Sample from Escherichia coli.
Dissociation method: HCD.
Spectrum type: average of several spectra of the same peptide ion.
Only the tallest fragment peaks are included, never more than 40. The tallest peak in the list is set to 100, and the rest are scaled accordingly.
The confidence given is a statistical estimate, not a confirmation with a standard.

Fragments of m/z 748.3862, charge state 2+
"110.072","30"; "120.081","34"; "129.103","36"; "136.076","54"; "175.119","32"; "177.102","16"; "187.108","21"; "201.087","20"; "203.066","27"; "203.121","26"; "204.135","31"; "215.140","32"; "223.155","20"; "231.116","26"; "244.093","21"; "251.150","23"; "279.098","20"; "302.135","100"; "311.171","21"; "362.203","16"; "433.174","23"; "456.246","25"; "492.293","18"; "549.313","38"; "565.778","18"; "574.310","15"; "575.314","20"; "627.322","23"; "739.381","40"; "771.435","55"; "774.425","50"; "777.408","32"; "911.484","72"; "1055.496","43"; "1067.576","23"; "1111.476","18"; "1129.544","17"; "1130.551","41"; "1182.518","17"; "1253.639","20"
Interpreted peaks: y1 +R at 175.119; y4 +NWV at 574.310; y6 +SI at 774.425; y7 +H at 911.484; y7^2+ at 456.246; y9 +GV at 1067.576; y11 +GE at 1253.639; y11^2+ at 627.322; a2 at 215.140; precursor-H2O^2+ at 739.381; internal GEG at 244.093; Imm-H at 110.072
Match: ELGEGVHSINWVR (prob. 99%)
Formula: C66H102N20O20
Calculated mass: 1494.7579 Da
Order taken from the database: E1-L2, G3-E4, G5-V6, S8-I9, N10-V12